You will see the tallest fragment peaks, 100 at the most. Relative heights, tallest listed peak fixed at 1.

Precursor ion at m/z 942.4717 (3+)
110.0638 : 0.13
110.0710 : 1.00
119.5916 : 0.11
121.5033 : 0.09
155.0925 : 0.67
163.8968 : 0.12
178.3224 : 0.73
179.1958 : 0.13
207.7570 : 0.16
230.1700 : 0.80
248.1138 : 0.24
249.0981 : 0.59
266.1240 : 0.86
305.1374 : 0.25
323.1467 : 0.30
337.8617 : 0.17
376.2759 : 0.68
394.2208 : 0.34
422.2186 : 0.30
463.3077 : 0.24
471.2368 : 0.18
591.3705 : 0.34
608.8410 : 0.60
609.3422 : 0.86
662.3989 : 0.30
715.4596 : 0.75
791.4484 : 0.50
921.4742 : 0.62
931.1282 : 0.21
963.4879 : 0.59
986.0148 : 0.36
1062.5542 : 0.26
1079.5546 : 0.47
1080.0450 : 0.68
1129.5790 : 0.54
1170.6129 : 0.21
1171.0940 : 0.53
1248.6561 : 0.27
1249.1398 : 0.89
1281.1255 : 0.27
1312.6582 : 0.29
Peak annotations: 376.2759 -> y1 +K[TMT6plex] | 463.3077 -> y2 +S | 591.3705 -> y3 +Q | 662.3989 -> y4 +A | 791.4484 -> y5 +E | 963.4879 -> y7 +GD | 1062.5542 -> y8 +V | 1312.6582 -> y10 +SY | 1079.5546 -> y16++ | 266.1240 -> b2 +HQ | 323.1467 -> b3 +G | 422.2186 -> b4 +V | 248.1138 -> b2-H2O | 249.0981 -> b2-NH3 | 305.1374 -> b3-H2O | 394.2208 -> a4 | 110.0710 -> imm(H) | 230.1700 -> cleaved tag
Candidates:
1. HQGVM[Oxidation]VGMGQK[TMT6plex]DSYVGDEAQSK[TMT6plex] (likely, 80%)
2. HQGVMVGM[Oxidation]GQK[TMT6plex]DSYVGDEAQSK[TMT6plex] (unlikely, 15%)
The doubt is over which residue is modified.
Observed mass: 2824.393 Da

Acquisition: The origin of the sample is Homo sapiens. Peptides were produced with trypsin as the protease. Acquisition details: instrument Orbitrap Fusion Lumos, fragmentation HCD.